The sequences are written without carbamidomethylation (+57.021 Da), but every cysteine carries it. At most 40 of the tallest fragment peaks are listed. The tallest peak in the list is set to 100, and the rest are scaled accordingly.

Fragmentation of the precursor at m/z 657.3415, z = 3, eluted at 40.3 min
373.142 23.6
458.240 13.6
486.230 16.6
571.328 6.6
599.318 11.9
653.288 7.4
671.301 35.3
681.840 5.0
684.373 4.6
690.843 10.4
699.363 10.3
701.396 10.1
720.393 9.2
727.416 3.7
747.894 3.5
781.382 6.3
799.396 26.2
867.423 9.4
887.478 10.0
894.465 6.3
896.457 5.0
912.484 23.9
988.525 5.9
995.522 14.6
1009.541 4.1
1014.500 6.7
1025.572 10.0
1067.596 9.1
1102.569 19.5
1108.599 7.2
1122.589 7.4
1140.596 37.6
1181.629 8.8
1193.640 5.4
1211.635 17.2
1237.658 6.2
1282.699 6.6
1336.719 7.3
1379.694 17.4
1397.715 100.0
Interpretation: WADIIKPGSVNTDPVFPN
Probability correct: 80%
Other candidates: none close
Precursor neutral mass: 1969.003 Da
Peak assignments: y4-H2O at 458.240, b4 at 486.230, a5 at 571.328, b5 at 599.318, y6-NH3 at 671.301, b13-NH3^2 at 690.843, b13^2 at 699.363, b6 at 727.416, b14^2 at 747.894, b10 at 1067.596, b11 at 1181.629, b12 at 1282.699, b13-H2O at 1379.694, b13 at 1397.715

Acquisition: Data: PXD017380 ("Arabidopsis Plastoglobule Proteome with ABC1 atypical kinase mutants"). In terms of species, the sample is from Arabidopsis thaliana. Digestion was done with trypsin. The mass spectrometer was Q Exactive.